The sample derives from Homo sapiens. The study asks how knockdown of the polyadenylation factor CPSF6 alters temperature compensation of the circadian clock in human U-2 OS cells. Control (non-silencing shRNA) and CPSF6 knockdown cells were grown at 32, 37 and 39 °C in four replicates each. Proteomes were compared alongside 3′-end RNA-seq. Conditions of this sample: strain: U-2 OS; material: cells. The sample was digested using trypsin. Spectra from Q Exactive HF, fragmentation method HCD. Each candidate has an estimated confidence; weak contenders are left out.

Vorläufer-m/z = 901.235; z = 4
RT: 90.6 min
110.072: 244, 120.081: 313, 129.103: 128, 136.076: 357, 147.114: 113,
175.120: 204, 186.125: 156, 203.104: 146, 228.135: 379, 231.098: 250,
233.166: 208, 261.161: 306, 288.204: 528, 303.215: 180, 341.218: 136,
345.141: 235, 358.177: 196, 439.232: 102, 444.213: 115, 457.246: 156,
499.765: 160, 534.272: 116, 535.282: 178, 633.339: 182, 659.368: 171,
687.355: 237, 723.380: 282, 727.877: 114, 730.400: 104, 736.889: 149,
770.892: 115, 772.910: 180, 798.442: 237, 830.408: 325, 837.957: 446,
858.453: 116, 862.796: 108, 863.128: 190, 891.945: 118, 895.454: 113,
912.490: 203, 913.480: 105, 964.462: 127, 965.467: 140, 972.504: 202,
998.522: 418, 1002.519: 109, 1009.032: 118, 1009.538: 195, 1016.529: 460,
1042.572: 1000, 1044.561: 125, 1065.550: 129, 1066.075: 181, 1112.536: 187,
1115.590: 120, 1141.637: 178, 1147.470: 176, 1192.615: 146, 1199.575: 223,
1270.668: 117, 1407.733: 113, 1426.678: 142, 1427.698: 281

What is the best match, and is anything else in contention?
LTGHLHAQGTPPYVINLDPAVHEVPFPANIDIR (99%)

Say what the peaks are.
y1 at 175.120; y2 at 288.204; y7 at 798.442; y9 at 1042.572; y10 at 1141.637; y11 at 1270.668; y12 at 1407.733; y15++ at 837.957; y16++ at 895.454; y18++ at 1009.032; y19++ at 1065.550; y23+++ at 862.796; b6 at 659.368; b7 at 730.400; b8 at 858.453; b10 at 1016.529; b13++ at 687.355; b14++ at 736.889; b10-H2O at 998.522; b10-H2O++ at 499.765; b12-H2O at 1192.615; b14-H2O++ at 727.877; int. IN at 228.135; int. INL at 341.218; int. PPY at 358.177; int. PPYV at 457.246; int. PAVHE at 534.272; int. PAVHEV at 633.339; Imm-H at 110.072; Imm-F at 120.081; Imm-Y at 136.076; y23+++ iso1 at 863.128; y18++ iso1 at 1009.538

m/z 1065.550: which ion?
It is y19++ at m/z 1065.550: the last 19 residues (INLDPAVHEVPFPANIDIR), charge 2+.

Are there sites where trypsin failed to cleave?
None.

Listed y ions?
y1, y2, y7, y9, y10, y11, y12, y15, y16, y18, y19 and y23.

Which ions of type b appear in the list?
b6, b7, b8, b10, b13 and b14.